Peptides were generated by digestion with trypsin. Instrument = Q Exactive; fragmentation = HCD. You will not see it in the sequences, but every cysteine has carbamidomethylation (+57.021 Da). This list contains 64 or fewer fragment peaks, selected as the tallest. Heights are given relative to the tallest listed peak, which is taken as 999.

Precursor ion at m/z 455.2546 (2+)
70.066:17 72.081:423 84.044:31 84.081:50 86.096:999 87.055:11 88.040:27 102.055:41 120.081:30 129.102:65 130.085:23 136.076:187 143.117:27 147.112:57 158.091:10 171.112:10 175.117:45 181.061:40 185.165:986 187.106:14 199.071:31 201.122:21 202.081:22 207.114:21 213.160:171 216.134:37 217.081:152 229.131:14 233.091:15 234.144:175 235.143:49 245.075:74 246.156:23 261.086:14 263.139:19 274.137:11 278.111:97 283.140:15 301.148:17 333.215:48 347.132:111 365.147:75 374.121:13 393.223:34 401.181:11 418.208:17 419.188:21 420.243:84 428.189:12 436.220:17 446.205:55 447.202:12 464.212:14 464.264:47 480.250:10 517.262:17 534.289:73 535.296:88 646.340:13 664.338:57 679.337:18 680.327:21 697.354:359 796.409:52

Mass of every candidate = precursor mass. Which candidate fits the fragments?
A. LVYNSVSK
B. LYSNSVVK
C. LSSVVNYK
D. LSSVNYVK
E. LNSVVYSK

Option A. b and y ions that find a matching peak: 8 for A, 3 for B, 3 for C, 4 for D and 3 for E.

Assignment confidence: 0.99
Marked peaks:
* 86.096 = imm(L/I)
* 185.165 = a2
* 72.081 = imm(V)
* 697.354 = y6
* 136.076 = imm(Y)
* 234.144 = y2
* 213.160 = b2
* 278.111 = internal YN
* 420.243 = y4
* 365.147 = internal YNS
* 534.289 = y5
* 129.102 = y1-H2O
* 147.112 = y1
* 796.409 = y7
* 84.081 = imm(K-NH3)
* 235.143 = internal VY-CO
* 333.215 = y3
* 216.134 = y2-H2O
* 130.085 = y1-NH3
* 202.081 = internal NS
* 680.327 = y6-NH3
* 263.139 = internal VY
* 679.337 = y6-H2O
* 301.148 = internal NSV
* 517.262 = y5-NH3
* 283.140 = internal NSV-H2O
* 464.212 = internal VYNS
* 187.106 = internal SV
* 274.137 = internal SVS
* 87.055 = imm(N)